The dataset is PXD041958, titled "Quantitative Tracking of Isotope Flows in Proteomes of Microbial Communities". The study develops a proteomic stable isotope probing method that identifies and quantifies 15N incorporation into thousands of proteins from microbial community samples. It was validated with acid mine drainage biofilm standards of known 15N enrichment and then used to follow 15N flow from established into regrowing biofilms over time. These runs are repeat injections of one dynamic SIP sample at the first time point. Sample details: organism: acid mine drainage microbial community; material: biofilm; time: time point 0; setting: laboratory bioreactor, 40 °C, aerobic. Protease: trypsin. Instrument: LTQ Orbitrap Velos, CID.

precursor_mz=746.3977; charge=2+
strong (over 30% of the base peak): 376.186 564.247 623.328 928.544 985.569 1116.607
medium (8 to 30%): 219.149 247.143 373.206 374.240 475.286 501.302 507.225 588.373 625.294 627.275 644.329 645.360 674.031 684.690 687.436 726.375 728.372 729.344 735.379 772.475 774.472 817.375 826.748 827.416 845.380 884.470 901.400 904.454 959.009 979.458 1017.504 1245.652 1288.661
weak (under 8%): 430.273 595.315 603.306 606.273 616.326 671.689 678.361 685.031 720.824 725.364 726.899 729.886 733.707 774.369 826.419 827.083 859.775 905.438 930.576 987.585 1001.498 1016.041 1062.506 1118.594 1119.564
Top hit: FVEMGPGSVLTGLGK
Est. probability: 0.50
Alternative assignments: FVEMGPGSVLTGIGK (prob. 0.50)
The sequence fits with Ile and with Leu.
Peak assignments (first sequence):
y10	928.544
y11	985.569
y13++	623.328
y12	1116.607
b5	564.247
b3	376.186
y5	475.286
y6	588.373
b13	1288.661
b4	507.225
y13	1245.652
y4	374.240
b10	1017.504
y7	687.436
y8	774.472
a2	219.149
b2	247.143